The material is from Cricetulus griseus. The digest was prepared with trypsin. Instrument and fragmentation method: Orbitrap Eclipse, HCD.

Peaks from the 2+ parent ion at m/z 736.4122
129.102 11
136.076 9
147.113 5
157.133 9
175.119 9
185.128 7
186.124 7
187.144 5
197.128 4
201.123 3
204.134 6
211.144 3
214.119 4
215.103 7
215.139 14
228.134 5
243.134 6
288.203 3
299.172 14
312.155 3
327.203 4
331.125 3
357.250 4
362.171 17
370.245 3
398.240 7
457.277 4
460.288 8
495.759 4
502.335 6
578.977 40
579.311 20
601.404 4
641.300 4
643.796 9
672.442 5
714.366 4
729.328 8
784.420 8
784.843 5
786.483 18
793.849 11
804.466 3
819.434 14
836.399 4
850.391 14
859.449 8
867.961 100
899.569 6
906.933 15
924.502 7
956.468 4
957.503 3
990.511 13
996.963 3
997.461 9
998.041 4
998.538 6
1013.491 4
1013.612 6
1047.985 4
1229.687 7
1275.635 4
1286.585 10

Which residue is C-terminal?
That is arginine (R).

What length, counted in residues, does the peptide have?
13 amino acid residues.

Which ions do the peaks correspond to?
786.483: y7
215.139: a2
175.119: y1
1229.687: y11
502.335: y4
243.134: b2
1013.612: y9
899.569: y8
672.442: y6
601.404: y5
288.203: y2
312.155: b3-18

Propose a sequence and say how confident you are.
{"ELSENINAVTLLR": "almost certain"}
Likely interfering peptide: AINVLLEGNPDTHSWEMVGK, 3+, precursor 737.37. Ions: y1 147.113, b2 185.128, y2 204.134, b3 299.172, b4 398.240, y7 836.399, y11 1286.585